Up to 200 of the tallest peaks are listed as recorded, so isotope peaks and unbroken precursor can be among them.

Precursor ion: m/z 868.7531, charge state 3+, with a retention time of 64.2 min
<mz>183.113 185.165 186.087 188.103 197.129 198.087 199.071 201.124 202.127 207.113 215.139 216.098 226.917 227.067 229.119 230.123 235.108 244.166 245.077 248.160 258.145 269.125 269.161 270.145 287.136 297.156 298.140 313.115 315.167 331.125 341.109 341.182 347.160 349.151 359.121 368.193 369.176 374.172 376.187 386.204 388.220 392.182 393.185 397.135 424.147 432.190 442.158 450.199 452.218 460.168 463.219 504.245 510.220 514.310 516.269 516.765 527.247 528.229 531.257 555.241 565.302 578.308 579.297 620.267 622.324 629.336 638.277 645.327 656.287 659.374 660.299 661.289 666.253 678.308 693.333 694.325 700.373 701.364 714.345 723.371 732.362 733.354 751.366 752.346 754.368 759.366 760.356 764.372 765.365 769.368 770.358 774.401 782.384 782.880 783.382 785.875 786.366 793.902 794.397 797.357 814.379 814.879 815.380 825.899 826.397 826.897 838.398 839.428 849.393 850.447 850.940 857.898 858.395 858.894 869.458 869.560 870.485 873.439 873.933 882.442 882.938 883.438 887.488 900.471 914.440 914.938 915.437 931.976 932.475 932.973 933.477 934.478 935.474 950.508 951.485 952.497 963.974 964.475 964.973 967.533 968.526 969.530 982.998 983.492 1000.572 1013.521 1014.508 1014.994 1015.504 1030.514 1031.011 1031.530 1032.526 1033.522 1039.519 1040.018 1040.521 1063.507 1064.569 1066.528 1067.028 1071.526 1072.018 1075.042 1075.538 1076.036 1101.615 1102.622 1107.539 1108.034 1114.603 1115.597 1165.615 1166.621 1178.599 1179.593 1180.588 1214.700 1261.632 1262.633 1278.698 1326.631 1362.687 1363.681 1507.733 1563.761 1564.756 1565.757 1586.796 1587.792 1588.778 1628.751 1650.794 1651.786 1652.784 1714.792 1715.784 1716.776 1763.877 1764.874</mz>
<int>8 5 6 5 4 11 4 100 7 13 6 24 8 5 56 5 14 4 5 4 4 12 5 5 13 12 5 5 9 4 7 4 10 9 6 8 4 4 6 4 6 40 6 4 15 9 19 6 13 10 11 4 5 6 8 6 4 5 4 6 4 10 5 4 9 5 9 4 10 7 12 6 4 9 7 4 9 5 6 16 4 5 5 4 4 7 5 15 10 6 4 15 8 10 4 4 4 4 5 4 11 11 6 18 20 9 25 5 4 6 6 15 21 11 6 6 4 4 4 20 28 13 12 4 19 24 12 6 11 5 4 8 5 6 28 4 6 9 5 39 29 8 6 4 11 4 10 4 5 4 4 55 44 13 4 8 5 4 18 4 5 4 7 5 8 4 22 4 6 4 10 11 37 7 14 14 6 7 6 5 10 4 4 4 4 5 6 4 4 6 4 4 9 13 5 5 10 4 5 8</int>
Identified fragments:
201.12: a2
229.12: b2
1031.53: y9
1032.53: y9 iso1
392.18: b3
967.53: y9-CH4SO
882.94: y17-CH4SO^2 iso1
914.94: y17^2 iso1
858.40: y16^2 iso1
826.40: y16-CH4SO^2 iso1
882.44: y17-CH4SO^2
914.44: y17^2
825.90: y16-CH4SO^2
764.37: y6
857.90: y16^2
883.44: y17-CH4SO^2 iso2
287.14: ANT internal
1033.52: y9 iso2
1651.79: y16-CH4SO iso1
660.30: b6-H2O
269.13: ANT-H2O internal
915.44: y17^2 iso2
297.16: NTV-H2O internal
814.88: y15^2 iso1
932.48: y18-CH4SO^2 iso1
463.22: b4
814.38: y15^2
858.89: y16^2 iso2
578.31: y4
1014.51: y19^2
782.88: y15-CH4SO^2 iso1
1715.78: y16 iso1
349.15: YAN internal
1650.79: y16-CH4SO
315.17: NTV internal
826.90: y16-CH4SO^2 iso2
700.37: y6-CH4SO
964.48: y18^2 iso1
678.31: b6
782.38: y15-CH4SO^2
1040.02: y20-CH4SO^2 iso1
934.48: y8
516.27: y9^2
1764.87: y17-CH4SO iso1
693.33: y5
759.37: b7-H2O
202.13: a2 iso1
931.98: y18-CH4SO^2
661.29: b6-NH3
815.38: y15^2 iso2
1261.63: y11-CH4SO
514.31: y4-CH4SO
393.19: b3 iso1
963.97: y18^2
1564.76: y15-CH4SO iso1
450.20: YANT internal
1563.76: y15-CH4SO
1040.52: y20-CH4SO^2 iso2
760.36: b7-NH3
1262.63: y11-CH4SO iso1
1652.78: y16-CH4SO iso2
964.97: y18^2 iso2
1714.79: y16
629.34: y5-CH4SO
935.47: y8 iso1
1763.88: y17-CH4SO
932.97: y18-CH4SO^2 iso2
230.12: b2 iso1
933.48: y18-CH4SO^2 iso3
785.88: y14^2
1013.52: y9-H2O
873.44: b8-NH3
1039.52: y20-CH4SO^2
1363.68: y12-CH4SO iso1
870.49: y8-CH4SO
386.20: ANTV internal
258.15: y2-NH3
1071.53: y20^2
374.17: b3-H2O
1565.76: y15-CH4SO iso2
849.39: y16-NH3^2
1362.69: y12-CH4SO
783.38: y15-CH4SO^2 iso2
1716.78: y16 iso2
Candidate: DLYANTVLSGGSTMYPGIADRM[+15.9949]QK
Assignment confidence: fairly confident, 90%
Modifications: oxidation on M22
Order not fixed by the main ion series: D1-L2, G11-Y15, G17-I18, R21-K24

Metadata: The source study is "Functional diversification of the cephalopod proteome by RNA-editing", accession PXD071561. Species sampled: Doryteuthis pealeii. Proteins were subjected to digestion with trypsin. Instrument = Orbitrap Exploris 480; fragmentation = HCD.